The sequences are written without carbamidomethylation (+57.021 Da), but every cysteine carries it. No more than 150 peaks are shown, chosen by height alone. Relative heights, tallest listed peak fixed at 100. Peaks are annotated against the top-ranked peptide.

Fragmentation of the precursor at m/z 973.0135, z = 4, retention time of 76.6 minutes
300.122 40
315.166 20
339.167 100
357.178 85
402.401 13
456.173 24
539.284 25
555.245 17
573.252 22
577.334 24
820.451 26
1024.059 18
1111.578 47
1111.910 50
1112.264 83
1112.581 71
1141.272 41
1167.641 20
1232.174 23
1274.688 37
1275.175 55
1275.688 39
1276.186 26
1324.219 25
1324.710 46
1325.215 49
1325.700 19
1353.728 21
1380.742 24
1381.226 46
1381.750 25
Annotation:
mz,ion
577.33,y5
820.45,y7
1167.64,y10
1353.73,y12
1274.69,y23++
1324.22,y24++
1380.74,y25++
1111.58,y31+++
357.18,b3
339.17,b3-H2O
539.28,b5-H2O
300.12,int. SPD
315.17,int. NLS
573.25,int. PDSSSV
1111.91,y31+++ isotope
1324.71,y24++ isotope
1325.22,y24++ 2nd isotope
Top candidate: EINLSPDSSSVIVSGLM(ox)VATKYEVSVYALKDTLTSR
Confidence: probable
Modified residues: oxidation on M17 | Formula: C170H282N42O59S | Theoretical neutral mass: 3888.0078 Da | Mass error: +4.4 ppm | Bonds covered: 9 of 35 | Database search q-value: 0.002 | Protein match: Fibronectin (Fn1, P11276) | Organism: Mus musculus | Neutral mass: 3888.025 Da | Residues whose order the peaks leave open: E1-N3, L4-S5, P6-V11, S14-V24, S25-V26, Y27-L29, K30-D31, T32-R36

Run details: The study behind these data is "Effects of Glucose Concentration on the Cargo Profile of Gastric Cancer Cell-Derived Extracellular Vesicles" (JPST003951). Species sampled: Mus musculus. Recorded for this sample: strain: GAN-KP gastric cancer cells; material: extracellular vesicles from conditioned medium. The digesting enzyme was trypsin. MS instrument: Q Exactive.